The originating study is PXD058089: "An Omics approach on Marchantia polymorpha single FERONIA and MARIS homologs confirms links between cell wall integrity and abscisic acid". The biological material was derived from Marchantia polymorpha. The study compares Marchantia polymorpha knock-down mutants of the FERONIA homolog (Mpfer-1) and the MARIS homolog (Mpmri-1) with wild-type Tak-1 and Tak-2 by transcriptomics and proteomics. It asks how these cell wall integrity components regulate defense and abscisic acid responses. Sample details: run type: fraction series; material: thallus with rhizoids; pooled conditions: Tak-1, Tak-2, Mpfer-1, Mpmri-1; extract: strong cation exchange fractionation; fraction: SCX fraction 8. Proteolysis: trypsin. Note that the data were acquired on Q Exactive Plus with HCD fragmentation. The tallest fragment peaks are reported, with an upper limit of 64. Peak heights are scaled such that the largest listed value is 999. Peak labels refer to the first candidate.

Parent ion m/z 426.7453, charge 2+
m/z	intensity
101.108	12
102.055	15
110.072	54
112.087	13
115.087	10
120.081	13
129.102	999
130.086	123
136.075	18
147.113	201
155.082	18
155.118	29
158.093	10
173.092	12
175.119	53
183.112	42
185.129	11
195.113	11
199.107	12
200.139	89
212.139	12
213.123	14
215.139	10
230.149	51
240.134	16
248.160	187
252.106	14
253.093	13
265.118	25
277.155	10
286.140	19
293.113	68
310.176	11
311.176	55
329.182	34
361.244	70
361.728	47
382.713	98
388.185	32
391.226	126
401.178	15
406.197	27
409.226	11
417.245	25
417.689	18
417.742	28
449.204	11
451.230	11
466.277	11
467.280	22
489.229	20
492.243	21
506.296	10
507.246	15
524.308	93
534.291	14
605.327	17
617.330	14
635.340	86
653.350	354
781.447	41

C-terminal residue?
K (lysine).

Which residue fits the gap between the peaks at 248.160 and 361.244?
A gap of 113.084 fits leucine or isoleucine (L/I), residue mass 113.084.

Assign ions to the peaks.
147.11 (y1+ +K) | 248.16 (y2+ +T) | 361.24 (y3+ +L) | 524.31 (y4+ +Y) | 653.35 (y5+ +E) | 781.45 (y6+ +K) | 391.23 (y6++) | 200.14 (b2+ +AK) | 329.18 (b3+ +E) | 492.24 (b4+ +Y) | 605.33 (b5+ +L) | 129.10 (y1-H2O+) | 130.09 (y1-NH3+) | 230.15 (y2-H2O+) | 506.30 (y4-H2O+) | 635.34 (y5-H2O+) | 382.71 (y6-NH3++) | 183.11 (b2-NH3+) | 417.74 (p-H2O++) | 215.14 (internal LT) | 265.12 (internal EY-CO) | 277.16 (internal YL) | 293.11 (internal EY) | 388.19 (internal EYL-H2O) | 406.20 (internal EYL) | 507.25 (internal EYLT) | 534.29 (internal KEYL) | 101.11 (Imm-K) | 102.06 (Imm-E) | 136.08 (Imm-Y)

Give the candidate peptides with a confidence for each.
* AKEYLTK, probability 0.99

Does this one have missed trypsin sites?
Count: 1. Location: after K2.

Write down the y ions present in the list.
y1, y2, y3, y4, y5 and y6.

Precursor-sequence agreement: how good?
Expected m/z 426.7449; deviation +0.9 ppm.